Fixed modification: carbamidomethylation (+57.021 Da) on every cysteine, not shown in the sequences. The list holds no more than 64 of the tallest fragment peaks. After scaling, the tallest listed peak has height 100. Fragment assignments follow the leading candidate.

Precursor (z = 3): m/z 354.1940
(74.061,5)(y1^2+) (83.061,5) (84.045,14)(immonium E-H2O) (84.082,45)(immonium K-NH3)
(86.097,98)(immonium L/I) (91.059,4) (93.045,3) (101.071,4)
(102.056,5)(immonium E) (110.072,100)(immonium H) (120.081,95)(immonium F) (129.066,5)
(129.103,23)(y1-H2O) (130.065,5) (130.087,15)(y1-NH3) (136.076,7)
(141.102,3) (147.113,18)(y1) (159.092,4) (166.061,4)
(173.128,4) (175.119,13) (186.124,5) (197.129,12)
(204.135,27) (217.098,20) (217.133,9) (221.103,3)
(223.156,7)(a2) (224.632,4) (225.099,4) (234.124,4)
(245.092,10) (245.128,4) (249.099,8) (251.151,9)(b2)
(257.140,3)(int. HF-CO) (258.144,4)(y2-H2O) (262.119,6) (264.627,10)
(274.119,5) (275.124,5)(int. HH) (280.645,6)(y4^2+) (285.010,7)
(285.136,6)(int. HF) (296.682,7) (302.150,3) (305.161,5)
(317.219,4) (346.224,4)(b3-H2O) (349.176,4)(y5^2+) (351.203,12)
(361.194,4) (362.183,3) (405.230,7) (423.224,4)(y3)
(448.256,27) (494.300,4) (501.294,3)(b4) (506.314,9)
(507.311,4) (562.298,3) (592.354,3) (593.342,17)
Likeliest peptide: HLIHHFEK
Confidence: favoured, 65%

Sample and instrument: Digestion was done with trypsin. Fragmentation: HCD.